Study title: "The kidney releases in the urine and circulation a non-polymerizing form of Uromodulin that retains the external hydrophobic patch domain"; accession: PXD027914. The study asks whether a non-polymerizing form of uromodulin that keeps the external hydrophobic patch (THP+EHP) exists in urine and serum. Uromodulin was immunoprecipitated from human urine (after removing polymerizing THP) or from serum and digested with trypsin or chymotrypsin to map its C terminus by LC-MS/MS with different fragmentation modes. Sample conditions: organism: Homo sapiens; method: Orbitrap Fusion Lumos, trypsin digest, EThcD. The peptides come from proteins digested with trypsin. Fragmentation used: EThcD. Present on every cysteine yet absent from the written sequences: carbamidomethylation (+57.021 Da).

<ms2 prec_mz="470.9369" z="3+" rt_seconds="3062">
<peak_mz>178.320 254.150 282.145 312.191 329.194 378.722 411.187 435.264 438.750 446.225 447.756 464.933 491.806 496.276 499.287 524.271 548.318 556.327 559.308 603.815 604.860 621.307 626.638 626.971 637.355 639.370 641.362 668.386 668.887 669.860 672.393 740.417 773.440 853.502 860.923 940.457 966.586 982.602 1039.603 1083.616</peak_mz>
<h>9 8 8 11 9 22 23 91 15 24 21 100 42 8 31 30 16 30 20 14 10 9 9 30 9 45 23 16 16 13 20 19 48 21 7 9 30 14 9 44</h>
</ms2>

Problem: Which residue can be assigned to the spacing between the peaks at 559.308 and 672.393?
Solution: Subtraction gives 113.085, which matches the residue mass of leucine or isoleucine (L/I) (113.084).

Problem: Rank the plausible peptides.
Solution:
- EGIEIITRPGTPK, almost certain, 99%

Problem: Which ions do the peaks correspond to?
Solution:
282.15,b3-H2O
329.19,z3
378.72,y7++
411.19,b4-H2O
435.26,y8++
446.23,c4
447.76,b8-H2O++
464.93,prec-H2O+++
491.81,y9++
499.29,y5
524.27,b5-H2O
548.32,z10++
556.33,y10++
559.31,c5
604.86,z11++
637.36,b6-H2O
639.37,z6
641.36,c12++
672.39,c6
740.42,z7
773.44,c7
853.50,z8
966.59,z9
982.60,y9
1083.62,c10

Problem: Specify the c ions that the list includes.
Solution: c4, c5, c6, c7, c10 and c12.

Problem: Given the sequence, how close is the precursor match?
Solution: The error is +0.7 ppm relative to the theoretical m/z of 470.9366.